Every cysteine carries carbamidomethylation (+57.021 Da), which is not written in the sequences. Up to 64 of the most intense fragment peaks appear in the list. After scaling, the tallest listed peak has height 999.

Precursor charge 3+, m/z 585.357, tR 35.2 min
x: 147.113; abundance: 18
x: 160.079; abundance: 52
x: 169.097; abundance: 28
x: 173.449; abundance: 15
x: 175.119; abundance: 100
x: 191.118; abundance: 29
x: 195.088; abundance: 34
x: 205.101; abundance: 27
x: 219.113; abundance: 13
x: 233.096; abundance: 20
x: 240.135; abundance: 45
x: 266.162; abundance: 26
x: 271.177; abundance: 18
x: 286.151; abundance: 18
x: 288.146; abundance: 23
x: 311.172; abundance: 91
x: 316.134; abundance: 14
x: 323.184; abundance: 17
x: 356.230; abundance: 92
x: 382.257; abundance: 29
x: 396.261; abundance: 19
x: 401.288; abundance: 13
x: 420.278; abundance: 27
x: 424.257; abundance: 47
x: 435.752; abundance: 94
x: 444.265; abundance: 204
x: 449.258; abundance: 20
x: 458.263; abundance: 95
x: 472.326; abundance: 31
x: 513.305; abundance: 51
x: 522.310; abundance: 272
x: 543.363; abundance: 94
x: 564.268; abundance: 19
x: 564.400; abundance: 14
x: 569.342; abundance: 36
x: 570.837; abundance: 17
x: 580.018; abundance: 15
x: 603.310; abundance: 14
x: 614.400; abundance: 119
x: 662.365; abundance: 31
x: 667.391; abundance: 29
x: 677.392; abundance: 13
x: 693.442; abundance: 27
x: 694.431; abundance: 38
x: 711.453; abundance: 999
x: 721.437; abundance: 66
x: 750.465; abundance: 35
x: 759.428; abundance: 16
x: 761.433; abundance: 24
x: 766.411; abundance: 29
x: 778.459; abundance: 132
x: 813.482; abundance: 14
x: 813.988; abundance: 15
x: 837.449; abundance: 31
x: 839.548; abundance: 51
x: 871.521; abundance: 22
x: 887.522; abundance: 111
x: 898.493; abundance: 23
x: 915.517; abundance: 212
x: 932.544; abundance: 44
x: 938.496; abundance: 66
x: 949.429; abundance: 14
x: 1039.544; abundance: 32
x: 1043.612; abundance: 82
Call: KPRPIEGHKPAAAILR
ID confidence: 99%
Modified residues: none | Formula: C79H136N26O19 | Share of listed intensity explained: 77% | Bonds covered: 11 of 15 | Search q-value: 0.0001 | Protein: R-phenyllactate dehydratase, medium subunit (fldB, D5RC20) | Organism: Fusobacterium nucleatum | Neutral mass: 1753.049 Da | Order not shown by the fragments: P2-R3, P4-E6
Assignments:
* 169.097 = int PA
* 175.119 = y_1
* 195.088 = int GH
* 240.135 = int PAA
* 266.162 = int HK
* 271.177 = y_2-NH3
* 311.172 = int PAAA
* 323.184 = int GHK
* 356.230 = y_7²⁺
* 382.257 = b_3
* 401.288 = y_3
* 420.278 = y_8²⁺
* 424.257 = int PAAAI
* 449.258 = b_8-H2O²⁺
* 458.263 = b_8²⁺
* 472.326 = y_4
* 513.305 = b_9-H2O²⁺
* 522.310 = b_9²⁺
* 543.363 = y_5
* 570.837 = b_10²⁺
* 614.400 = y_6
* 662.365 = int PIEGHK
* 677.392 = b_13²⁺
* 693.442 = a_6
* 694.431 = y_7-NH3
* 711.453 = y_7
* 721.437 = b_6
* 750.465 = a_7
* 761.433 = b_7-NH3
* 778.459 = b_7
* 813.482 = y_15²⁺
* 813.988 = y_15²⁺+i
* 839.548 = y_8
* 887.522 = a_8
* 898.493 = b_8-NH3
* 915.517 = b_8
* 1043.612 = b_9
Probable second peptide in the scan: MTTANEFTKK, 2+, precursor 585.80. Ions: y_1 147.113, b_2 233.096, y_6 766.411, y_7 837.449, y_8 938.496, y_9 1039.544

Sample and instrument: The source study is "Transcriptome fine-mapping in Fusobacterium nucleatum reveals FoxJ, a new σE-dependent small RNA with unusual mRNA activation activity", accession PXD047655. Sampled organism(s): Fusobacterium nucleatum subsp. nucleatum ATCC 23726. Experimental condition: strain: ATCC 23726; material: cells; genome: NZ_CP028109.1. Enzyme used for proteolysis: trypsin. The peptide ions were fragmented by HCD; the mass spectrometer was Orbitrap Fusion.